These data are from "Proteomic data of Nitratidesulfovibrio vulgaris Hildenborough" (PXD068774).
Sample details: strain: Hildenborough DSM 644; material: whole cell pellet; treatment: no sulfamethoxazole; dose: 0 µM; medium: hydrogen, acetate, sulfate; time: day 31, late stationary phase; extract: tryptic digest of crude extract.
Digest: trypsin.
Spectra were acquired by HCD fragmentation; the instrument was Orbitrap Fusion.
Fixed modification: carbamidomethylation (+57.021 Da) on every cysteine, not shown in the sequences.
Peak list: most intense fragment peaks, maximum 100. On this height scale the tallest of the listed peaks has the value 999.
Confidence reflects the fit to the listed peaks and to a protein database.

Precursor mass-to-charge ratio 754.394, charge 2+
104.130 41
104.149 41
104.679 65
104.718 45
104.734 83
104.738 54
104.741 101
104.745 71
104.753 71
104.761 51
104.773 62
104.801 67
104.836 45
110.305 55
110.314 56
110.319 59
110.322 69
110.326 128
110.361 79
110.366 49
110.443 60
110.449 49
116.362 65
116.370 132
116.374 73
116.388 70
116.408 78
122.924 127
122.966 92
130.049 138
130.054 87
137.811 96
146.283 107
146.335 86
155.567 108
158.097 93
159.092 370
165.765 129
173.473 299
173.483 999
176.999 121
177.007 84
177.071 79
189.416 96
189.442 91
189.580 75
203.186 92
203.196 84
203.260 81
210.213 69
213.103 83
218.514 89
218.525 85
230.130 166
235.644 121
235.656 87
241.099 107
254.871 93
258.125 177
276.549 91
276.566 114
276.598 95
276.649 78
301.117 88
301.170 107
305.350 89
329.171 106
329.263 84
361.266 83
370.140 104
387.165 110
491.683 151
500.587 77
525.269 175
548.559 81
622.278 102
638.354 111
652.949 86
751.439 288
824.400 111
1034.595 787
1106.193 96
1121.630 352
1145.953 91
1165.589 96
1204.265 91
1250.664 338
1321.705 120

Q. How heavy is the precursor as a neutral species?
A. Mass (neutral) 1506.773 Da, computed as (m/z − 1.00728) × 2.

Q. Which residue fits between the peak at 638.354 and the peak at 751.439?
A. Observed difference: 113.085. Matching residue: leucine or isoleucine (L/I). Residue mass: 113.084.

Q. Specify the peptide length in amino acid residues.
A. 14 residues.

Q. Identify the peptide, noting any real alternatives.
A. WAESPSVLLGSFSK - 99%

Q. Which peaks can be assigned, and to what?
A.
ion	m/z
y5	525.269
y6	638.354
y7	751.439
y10	1034.595
y11	1121.630
y12	1250.664
y13	1321.705
b2	258.125
b3	387.165
a2	230.130
imm. W	159.092

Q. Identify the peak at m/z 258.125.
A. At m/z 258.125 the ion is b2, which denotes the first 2 residues (WA), charge 1+.